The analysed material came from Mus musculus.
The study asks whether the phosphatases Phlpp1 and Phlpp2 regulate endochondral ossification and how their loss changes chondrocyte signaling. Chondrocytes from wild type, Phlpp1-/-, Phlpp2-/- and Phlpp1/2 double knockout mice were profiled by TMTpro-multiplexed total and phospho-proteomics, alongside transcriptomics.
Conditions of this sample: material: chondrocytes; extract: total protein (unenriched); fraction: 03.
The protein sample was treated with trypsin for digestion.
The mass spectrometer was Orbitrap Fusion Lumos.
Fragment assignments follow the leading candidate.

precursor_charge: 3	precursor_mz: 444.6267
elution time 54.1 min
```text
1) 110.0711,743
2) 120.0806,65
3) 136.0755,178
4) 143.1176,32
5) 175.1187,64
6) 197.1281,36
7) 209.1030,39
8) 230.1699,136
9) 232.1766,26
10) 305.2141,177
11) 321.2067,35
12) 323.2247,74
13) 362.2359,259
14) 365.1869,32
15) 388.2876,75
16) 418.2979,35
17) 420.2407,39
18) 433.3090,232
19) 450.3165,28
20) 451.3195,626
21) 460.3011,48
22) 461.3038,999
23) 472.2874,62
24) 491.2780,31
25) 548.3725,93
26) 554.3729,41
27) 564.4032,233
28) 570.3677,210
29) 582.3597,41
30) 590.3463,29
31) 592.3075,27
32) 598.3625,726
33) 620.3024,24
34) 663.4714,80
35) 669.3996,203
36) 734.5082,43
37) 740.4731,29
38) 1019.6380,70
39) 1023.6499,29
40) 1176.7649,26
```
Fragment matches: 451.3195 y1, 564.4032 y2, 663.4714 y3, 734.5082 y4, 362.2359 b1, 461.3038 b2, 598.3625 b3, 669.3996 b4, 433.3090 a2, 570.3677 a3, 209.1030 int(HA), 110.0711 Imm-H, 305.2141 tag ion
Suggested sequence: [+304.2071]-GVHAVLK[+304.2071]
Conf.: 0.99
PTMs: a TMTpro tag on the N-terminus and a TMTpro tag on K7; Formula: C49[13C]14H108N12[15N]4O14; Calculated monoisotopic mass: 1330.8582 Da; Precursor error: +0.1 ppm; Matched intensity: 77%; Backbone bonds with an ion: 6 of 6; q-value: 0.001; From protein: E3 ubiquitin-protein ligase UBR5 (Ubr5, Q80TP3); Measured neutral mass: 1330.858 Da; Residues whose order the peaks leave open: none